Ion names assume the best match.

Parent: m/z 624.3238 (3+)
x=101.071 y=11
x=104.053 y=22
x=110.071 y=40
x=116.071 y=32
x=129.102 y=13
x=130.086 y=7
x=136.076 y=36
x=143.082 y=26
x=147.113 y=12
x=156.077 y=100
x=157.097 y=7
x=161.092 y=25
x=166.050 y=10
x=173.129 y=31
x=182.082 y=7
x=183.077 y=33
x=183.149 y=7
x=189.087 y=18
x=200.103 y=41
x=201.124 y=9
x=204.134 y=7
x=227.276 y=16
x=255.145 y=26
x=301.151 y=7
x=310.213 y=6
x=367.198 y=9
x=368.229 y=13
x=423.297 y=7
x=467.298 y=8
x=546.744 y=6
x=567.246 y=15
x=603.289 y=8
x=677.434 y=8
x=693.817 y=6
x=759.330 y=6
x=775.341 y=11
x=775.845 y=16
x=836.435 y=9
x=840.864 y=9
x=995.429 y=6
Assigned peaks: 156.077 = y1; 200.103 = b2; 110.071 = imm(H); 183.077 = b2-NH3; 255.145 = y2; 368.229 = y3; 101.071 = imm(Q); 836.435 = y15^2; 677.434 = y6; 467.298 = y4; 301.151 = b3; 423.297 = internal-PIVL; 310.213 = internal-PIV
Sequences that fit: {"AQTAQNQHNNSPIVLVH": "90%"}
Calculated monoisotopic mass: 1869.9446 Da; Mass error: +2.7 ppm; Measured neutral mass: 1869.950 Da; Residues the ladder does not order: A1-Q2, A4-S11, P12-I13

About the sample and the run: Proteins were cut into peptides with trypsin. Fragment ions were generated by HCD.